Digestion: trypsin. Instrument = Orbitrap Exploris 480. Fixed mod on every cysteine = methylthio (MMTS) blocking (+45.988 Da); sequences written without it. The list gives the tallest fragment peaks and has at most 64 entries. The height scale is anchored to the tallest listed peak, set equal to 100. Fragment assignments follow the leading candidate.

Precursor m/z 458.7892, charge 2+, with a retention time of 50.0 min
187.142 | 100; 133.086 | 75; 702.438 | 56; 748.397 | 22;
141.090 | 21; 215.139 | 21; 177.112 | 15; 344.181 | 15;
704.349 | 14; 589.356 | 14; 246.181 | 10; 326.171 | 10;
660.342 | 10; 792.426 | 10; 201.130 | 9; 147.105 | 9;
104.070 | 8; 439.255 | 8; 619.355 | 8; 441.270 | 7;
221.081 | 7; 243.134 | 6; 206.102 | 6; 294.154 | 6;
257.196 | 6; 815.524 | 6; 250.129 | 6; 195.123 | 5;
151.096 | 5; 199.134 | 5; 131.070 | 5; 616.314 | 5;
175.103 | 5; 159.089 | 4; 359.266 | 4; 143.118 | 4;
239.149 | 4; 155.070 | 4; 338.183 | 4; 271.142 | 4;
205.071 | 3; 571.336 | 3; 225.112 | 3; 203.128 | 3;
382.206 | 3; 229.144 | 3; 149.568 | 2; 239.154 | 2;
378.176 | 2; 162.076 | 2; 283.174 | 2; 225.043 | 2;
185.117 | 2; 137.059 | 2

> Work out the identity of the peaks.
a2 = 187.142, b2 = 215.139, y2 = 246.181, internal-LET-H2O = 326.171, internal-LET = 344.181, y3 = 359.266, b4-H2O = 439.255, y5 = 589.356, y6 = 702.438, y7 = 815.524

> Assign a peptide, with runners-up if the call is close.
TLLETIVK (fairly confident); or TLLETLVK (doubtful)
The sequence fits with Ile and with Leu.

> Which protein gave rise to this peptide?
TOM1-like protein 9 (TOL9, Q8L860), residues 60 to 67; it is shared, with other genes numbering 6.

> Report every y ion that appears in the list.
y2, y3, y5, y6 and y7.

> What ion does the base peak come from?
At m/z 187.142: a2, corresponding to the first 2 residues (TL), charge 1+, minus CO.

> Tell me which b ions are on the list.
b2.